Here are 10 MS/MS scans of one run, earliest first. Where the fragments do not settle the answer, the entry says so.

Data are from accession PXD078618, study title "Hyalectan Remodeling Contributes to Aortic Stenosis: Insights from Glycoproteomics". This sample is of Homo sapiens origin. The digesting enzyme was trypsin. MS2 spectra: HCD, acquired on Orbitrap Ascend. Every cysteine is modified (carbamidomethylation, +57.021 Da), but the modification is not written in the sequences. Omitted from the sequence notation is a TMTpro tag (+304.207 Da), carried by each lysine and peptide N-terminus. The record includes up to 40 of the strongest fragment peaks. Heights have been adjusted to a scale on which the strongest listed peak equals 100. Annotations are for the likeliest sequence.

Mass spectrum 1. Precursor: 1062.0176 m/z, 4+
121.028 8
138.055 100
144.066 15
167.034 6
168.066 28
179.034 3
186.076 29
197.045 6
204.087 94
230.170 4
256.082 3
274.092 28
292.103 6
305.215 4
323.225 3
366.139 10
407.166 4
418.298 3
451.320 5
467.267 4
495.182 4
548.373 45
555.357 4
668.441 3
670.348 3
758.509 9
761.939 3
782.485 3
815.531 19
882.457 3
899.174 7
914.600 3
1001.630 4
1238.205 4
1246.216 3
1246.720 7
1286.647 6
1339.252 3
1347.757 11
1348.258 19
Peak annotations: 451.320 (y1) | 548.373 (y2) | 758.509 (y4) | 815.531 (y5) | 914.600 (y6) | 1001.630 (y7) | 418.298 (b1) | 555.357 (b2) | 668.441 (b3) | 782.485 (b4) | 138.055 (oxonium HexNAc fragment) | 144.066 (oxonium HexNAc fragment) | 168.066 (oxonium HexNAc-2H2O) | 186.076 (oxonium HexNAc-H2O) | 204.087 (oxonium HexNAc) | 274.092 (oxonium NeuAc-H2O) | 292.103 (oxonium NeuAc) | 366.139 (oxonium HexHexNAc) | 1246.216 (Y0++) | 1347.757 (Y1++) | 305.215 (whole tag) | 1246.720 (Y0++ isotope) | 1348.258 (Y1++ isotope)
First choice: LHINHNN[Glycan:HexNAc4Hex4NeuAc1]LTESVGPLPK as its M+2 isotope [90%]

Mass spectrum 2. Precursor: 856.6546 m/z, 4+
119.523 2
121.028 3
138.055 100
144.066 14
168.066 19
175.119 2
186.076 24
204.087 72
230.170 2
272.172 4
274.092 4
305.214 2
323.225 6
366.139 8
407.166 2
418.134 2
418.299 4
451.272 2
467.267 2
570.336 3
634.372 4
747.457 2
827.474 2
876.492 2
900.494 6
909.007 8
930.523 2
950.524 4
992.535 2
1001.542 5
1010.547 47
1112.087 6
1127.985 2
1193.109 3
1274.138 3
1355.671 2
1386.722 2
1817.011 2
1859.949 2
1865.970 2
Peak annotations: 175.119 (y1) | 272.172 (y2) | 570.336 (y5) | 827.474 (y8) | 418.299 (b1) | 634.372 (b3) | 747.457 (b4) | 876.492 (b5) | 138.055 (oxonium HexNAc fragment) | 144.066 (oxonium HexNAc fragment) | 168.066 (oxonium HexNAc-2H2O) | 186.076 (oxonium HexNAc-H2O) | 204.087 (oxonium HexNAc) | 366.139 (oxonium HexHexNAc) | 909.007 (Y0++) | 1010.547 (Y1++) | 1112.087 (Y2++) | 1193.109 (Y3++) | 1274.138 (Y4++) | 1817.011 (Y0) | 305.214 (whole tag)
First choice: ITDIEN[Glycan:HexNAc4Hex4Fuc1]GSLANIPR [90%]

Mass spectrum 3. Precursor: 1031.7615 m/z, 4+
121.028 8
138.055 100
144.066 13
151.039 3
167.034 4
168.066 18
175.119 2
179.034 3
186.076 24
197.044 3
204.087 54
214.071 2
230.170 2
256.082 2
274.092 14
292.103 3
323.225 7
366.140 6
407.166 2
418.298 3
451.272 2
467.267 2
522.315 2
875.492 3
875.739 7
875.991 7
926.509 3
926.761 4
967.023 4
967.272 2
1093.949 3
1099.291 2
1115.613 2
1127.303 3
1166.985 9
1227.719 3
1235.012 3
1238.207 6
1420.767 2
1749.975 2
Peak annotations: -
First choice: no confident match

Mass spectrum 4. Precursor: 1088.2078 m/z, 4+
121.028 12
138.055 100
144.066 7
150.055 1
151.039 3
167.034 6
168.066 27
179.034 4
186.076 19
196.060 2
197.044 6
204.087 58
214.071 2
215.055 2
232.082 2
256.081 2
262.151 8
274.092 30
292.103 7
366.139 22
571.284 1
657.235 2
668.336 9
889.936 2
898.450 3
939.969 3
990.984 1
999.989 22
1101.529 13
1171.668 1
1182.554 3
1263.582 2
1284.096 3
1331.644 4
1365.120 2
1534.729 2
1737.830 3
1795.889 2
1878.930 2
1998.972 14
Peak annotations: 262.151 (y2) | 571.284 (y5) | 668.336 (y6) | 1101.529 (y10) | 138.055 (oxonium HexNAc fragment) | 144.066 (oxonium HexNAc fragment) | 168.066 (oxonium HexNAc-2H2O) | 186.076 (oxonium HexNAc-H2O) | 204.087 (oxonium HexNAc) | 274.092 (oxonium NeuAc-H2O) | 292.103 (oxonium NeuAc) | 366.139 (oxonium HexHexNAc) | 657.235 (oxonium HexHexNAcNeuAc) | 898.450 (Y0++) | 999.989 (Y1++) | 1182.554 (Y3++) | 1263.582 (Y4++) | 1795.889 (Y0) | 1998.972 (Y1)
First choice: FENQTGFPPPDSR, glycosylated (about 2554 Da of glycan, composition uncertain) [90%]

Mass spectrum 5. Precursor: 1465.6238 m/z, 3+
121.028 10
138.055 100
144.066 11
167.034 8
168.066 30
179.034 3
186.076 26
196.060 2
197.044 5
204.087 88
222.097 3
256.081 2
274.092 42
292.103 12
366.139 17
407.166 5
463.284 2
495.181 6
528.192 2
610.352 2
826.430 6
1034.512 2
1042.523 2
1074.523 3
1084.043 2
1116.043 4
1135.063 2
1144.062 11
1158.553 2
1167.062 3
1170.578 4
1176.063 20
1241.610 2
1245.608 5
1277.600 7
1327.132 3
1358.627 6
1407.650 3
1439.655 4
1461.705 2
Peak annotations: 463.284 (b2) | 610.352 (b3) | 826.430 (b5) | 1170.578 (b8) | 1241.610 (b9) | 1074.523 (y9-NH3) | 138.055 (oxonium HexNAc fragment) | 144.066 (oxonium HexNAc fragment) | 168.066 (oxonium HexNAc-2H2O) | 186.076 (oxonium HexNAc-H2O) | 204.087 (oxonium HexNAc) | 274.092 (oxonium NeuAc-H2O) | 292.103 (oxonium NeuAc) | 366.139 (oxonium HexHexNAc) | 528.192 (oxonium Hex2HexNAc) | 1176.063 (Y1++) | 1277.600 (Y2++) | 1358.627 (Y3++) | 1439.655 (Y4++)
First choice: GTFTDCALAN[Glycan:HexNAc5Hex4NeuAc2]M[Oxidation]TEQIR as its M+1 isotope [90%]

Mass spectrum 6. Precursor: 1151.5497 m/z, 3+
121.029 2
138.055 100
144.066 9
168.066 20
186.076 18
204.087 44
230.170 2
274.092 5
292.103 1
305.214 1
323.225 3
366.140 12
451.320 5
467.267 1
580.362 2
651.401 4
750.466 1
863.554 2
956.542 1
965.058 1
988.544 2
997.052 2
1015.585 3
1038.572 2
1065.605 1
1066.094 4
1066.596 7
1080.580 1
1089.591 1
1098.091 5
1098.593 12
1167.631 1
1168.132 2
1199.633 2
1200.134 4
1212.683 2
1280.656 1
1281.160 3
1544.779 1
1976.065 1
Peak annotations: 451.320 (y1) | 580.362 (y2) | 651.401 (y3) | 750.466 (y4) | 863.554 (y5) | 1065.605 (y7) | 1212.683 (y8) | 138.055 (oxonium HexNAc fragment) | 144.066 (oxonium HexNAc fragment) | 168.066 (oxonium HexNAc-2H2O) | 186.076 (oxonium HexNAc-H2O) | 204.087 (oxonium HexNAc) | 366.140 (oxonium HexHexNAc) | 1098.091 (Y1++) | 1199.633 (Y2++) | 1280.656 (Y3++) | 305.214 (whole tag) | 1098.593 (Y1++ isotope) | 1200.134 (Y2++ isotope) | 1281.160 (Y3++ isotope)
First choice: NM[Oxidation]TLFSDLVAEK with an N-glycan of about 1461 Da, composition not settled [90%]

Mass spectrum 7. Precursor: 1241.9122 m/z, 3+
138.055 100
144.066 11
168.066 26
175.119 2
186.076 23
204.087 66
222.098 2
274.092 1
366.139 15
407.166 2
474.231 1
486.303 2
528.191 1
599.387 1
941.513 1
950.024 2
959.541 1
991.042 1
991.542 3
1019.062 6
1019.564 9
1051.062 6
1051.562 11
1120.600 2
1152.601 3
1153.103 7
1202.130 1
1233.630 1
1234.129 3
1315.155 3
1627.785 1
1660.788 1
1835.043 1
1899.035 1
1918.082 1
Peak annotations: 175.119 (y1) | 486.303 (y4) | 599.387 (y5) | 1152.601 (b8) | 138.055 (oxonium HexNAc fragment) | 144.066 (oxonium HexNAc fragment) | 168.066 (oxonium HexNAc-2H2O) | 186.076 (oxonium HexNAc-H2O) | 204.087 (oxonium HexNAc) | 366.139 (oxonium HexHexNAc) | 528.191 (oxonium Hex2HexNAc) | 1051.062 (Y1++) | 1233.630 (Y3++) | 1051.562 (Y1++ isotope) | 1234.129 (Y3++ isotope)
First choice: M[Oxidation]IEN[Glycan:HexNAc5Hex5]GSLSFLPTLR [90%]

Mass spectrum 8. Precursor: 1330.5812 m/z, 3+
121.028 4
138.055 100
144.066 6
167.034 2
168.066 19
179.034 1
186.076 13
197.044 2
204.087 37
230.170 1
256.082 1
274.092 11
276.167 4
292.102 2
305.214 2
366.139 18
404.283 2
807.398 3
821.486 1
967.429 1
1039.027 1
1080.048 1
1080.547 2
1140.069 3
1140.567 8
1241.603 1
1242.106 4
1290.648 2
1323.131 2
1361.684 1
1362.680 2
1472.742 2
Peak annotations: 276.167 (y2) | 404.283 (b1) | 807.398 (b4) | 967.429 (b5) | 1290.648 (b8) | 1361.684 (b9) | 138.055 (oxonium HexNAc fragment) | 144.066 (oxonium HexNAc fragment) | 168.066 (oxonium HexNAc-2H2O) | 186.076 (oxonium HexNAc-H2O) | 204.087 (oxonium HexNAc) | 274.092 (oxonium NeuAc-H2O) | 292.102 (oxonium NeuAc) | 366.139 (oxonium HexHexNAc) | 1140.069 (Y1++) | 1241.603 (Y2++) | 305.214 (whole tag) | 1242.106 (Y2++ isotope) | 1362.680 (b9 isotope)
First choice: VCQDCPLLAPLN[Glycan:HexNAc4Hex5NeuAc1]DTR [90%]

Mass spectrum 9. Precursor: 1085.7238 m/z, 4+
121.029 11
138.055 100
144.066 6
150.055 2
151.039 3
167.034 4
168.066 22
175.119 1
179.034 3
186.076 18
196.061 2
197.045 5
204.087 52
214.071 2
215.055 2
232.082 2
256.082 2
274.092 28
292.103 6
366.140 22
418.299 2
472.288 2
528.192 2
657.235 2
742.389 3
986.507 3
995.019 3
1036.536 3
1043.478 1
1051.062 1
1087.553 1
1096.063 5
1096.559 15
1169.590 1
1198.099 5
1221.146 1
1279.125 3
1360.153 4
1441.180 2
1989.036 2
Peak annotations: -
First choice: no confident match

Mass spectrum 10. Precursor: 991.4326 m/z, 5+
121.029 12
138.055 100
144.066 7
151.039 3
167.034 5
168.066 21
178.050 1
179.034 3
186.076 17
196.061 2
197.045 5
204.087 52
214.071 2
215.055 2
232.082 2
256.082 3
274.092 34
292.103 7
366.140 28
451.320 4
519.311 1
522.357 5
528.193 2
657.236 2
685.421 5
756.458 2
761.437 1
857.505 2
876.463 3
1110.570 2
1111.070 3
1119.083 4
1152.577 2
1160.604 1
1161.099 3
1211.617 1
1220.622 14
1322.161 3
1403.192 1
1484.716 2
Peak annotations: 451.320 (y1) | 522.357 (y2) | 685.421 (y3) | 756.458 (y4) | 857.505 (y5) | 519.311 (b2) | 761.437 (b4) | 876.463 (b5) | 1152.577 (b7) | 138.055 (oxonium HexNAc fragment) | 144.066 (oxonium HexNAc fragment) | 168.066 (oxonium HexNAc-2H2O) | 186.076 (oxonium HexNAc-H2O) | 204.087 (oxonium HexNAc) | 274.092 (oxonium NeuAc-H2O) | 292.103 (oxonium NeuAc) | 366.140 (oxonium HexHexNAc) | 528.193 (oxonium Hex2HexNAc) | 657.236 (oxonium HexHexNAcNeuAc) | 1119.083 (Y0++) | 1220.622 (Y1++) | 1322.161 (Y2++) | 1403.192 (Y3++)
First choice: VDLEDFENNTAYAK plus an N-glycan near 2716 Da; its composition is open [90%]